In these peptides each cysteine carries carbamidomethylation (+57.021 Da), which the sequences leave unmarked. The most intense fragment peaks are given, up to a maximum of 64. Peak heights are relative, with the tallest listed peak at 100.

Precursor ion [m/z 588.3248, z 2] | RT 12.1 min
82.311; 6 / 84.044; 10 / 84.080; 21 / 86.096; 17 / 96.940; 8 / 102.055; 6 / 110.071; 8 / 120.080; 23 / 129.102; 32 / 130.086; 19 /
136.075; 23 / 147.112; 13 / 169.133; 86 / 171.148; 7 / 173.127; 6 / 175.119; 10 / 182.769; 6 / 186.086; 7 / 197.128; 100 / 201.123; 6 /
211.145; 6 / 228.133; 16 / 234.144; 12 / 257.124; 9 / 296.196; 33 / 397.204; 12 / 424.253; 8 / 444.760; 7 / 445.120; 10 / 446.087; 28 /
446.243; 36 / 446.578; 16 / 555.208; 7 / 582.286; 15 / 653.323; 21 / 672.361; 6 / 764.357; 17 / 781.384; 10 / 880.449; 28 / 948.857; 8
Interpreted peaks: b2 (197.128) | a2 (169.133) | b3 (296.196) | y1-18 (129.102) | y8 (880.449) | immonium Y (136.075) | y6 (653.323) | immonium K-17 (84.080) | y1-17 (130.086) | y7-17 (764.357) | internal VQ (228.133) | y5 (582.286) | y1 (147.112) | y2 (234.144) | y3 (397.204) | y7 (781.384) | immonium Q-17 (84.044) | internal QAG (257.124) | internal PVVQ (424.253) | internal GQ (186.086)
Possible peptides:
#1 VPVVQAGQYSK: 0.99
PTMs: none; Calculated monoisotopic mass: 1174.6346 Da; Precursor error: +0.4 ppm; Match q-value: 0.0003; Precursor neutral mass: 1174.635 Da

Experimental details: The peptides result from digestion with trypsin. Mass spectrometer Q Exactive, fragmentation HCD.